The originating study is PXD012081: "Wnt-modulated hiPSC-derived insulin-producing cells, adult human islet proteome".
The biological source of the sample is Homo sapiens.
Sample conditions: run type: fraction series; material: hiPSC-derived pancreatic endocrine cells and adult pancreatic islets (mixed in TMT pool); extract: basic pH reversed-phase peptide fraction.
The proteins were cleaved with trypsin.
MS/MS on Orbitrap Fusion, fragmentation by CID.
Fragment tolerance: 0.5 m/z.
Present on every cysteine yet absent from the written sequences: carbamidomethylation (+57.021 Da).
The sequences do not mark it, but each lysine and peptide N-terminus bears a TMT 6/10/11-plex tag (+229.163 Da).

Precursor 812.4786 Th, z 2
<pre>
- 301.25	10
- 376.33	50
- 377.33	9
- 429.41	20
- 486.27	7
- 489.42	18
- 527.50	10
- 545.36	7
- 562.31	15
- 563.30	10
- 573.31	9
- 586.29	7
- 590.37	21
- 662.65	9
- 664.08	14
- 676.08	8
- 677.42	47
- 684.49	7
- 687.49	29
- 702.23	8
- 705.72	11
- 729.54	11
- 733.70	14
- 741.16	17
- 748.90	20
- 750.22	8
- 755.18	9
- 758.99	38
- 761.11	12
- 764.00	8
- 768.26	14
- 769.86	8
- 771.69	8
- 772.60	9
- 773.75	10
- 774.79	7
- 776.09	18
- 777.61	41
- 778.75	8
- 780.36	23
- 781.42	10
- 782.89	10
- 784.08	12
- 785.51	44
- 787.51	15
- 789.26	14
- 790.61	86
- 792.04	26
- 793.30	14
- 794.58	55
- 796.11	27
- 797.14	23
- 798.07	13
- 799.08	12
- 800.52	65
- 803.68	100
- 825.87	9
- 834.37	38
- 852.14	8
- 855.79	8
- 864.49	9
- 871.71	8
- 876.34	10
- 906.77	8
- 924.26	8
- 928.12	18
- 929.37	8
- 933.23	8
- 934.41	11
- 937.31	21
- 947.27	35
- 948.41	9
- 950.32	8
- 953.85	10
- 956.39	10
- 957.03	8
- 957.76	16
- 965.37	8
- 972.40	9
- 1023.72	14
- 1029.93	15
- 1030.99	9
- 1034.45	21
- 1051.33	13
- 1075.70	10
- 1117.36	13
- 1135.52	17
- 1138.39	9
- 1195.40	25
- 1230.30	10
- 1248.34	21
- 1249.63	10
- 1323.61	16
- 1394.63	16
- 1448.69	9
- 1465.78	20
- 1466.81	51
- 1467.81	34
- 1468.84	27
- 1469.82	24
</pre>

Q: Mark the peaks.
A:
376.33  y(1) +K
489.42  y(2) +L
590.37  y(3) +T
677.42  y(4) +S
790.61  y(5) +L
1323.61  y(10)
301.25  b(1) +A
429.41  b(2) +Q
486.27  b(3) +G
573.31  b(4) +S
687.49  b(5) +N
834.37  b(6) +F
947.27  b(7) +L
1034.45  b(8) +S
1135.52  b(9) +T
929.37  b(7)-H2O
545.36  a(4)
803.68  precursor-H2O^2
377.33  y(1) isotope
948.41  b(7) isotope

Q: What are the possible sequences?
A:
#1 AQGSNFLSTLK (near certain, 99%)

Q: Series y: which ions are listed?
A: y1, y2, y3, y4, y5 and y10.